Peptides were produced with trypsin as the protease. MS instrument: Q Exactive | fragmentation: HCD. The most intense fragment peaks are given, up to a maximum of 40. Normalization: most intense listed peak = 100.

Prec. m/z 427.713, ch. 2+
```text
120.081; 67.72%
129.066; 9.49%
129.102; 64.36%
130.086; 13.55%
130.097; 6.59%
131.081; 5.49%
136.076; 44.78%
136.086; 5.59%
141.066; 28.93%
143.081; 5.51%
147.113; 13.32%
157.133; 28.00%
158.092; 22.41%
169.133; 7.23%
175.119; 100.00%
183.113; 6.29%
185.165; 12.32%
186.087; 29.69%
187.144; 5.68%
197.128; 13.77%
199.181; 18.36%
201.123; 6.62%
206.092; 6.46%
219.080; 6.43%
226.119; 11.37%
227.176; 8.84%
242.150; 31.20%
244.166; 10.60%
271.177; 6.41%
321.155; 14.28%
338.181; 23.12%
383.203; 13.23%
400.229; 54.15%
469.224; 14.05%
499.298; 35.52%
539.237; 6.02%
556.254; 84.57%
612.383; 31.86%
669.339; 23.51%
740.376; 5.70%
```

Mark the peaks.
175.119 is y1 | 556.254 is y4 | 136.076 is immonium Y | 242.150 is int. GAI | 186.087 is b3 | 669.339 is y5 | 338.181 is y2 | 158.092 is a3 | 321.155 is y2-NH3 | 469.224 is y3 | 129.066 is int. GA | 201.123 is int. IS | 219.080 is int. SM | 183.113 is int. IS-H2O | 740.376 is y6

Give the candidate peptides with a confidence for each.
GGAISMYR
Match confidence: confident